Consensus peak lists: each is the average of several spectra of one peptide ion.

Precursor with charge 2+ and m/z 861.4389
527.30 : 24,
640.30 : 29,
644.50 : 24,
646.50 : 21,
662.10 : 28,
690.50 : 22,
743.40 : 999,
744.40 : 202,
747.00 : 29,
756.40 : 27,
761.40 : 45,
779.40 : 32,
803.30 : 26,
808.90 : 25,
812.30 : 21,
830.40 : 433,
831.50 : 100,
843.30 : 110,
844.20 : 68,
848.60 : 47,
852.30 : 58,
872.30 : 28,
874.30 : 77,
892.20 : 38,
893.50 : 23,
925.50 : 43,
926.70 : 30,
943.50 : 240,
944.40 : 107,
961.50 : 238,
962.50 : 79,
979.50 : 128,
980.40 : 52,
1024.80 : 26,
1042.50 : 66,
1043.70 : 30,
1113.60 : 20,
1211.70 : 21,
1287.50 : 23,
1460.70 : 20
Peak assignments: 644.50 y13²⁺; 743.40 y7; 761.40 b8-H2O; 779.40 b8; 812.30 y8-H2O; 830.40 y8; 831.50 y8 13C; 925.50 y9-H2O; 943.50 y9; 944.40 y9 13C; 961.50 b10-H2O; 979.50 b10; 980.40 b10 13C; 1042.50 y10; 1043.70 y10 13C; 1113.60 y11; 1460.70 b15
Possible identities:
1. YASISSAVLSPPSEASR | 0.99
PTMs: none; Chemical formula: C74H120N20O27; Calculated mass: 1720.8632 Da; Explained intensity: 71%; Bond coverage: 7 of 16; Stretches of unproven order: Y1-I4, P11-A15, S16-R17

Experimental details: Species: Schizosaccharomyces pombe. Tandem mass spectra were obtained by CID. Expect fragment mass errors of up to 0.5 m/z.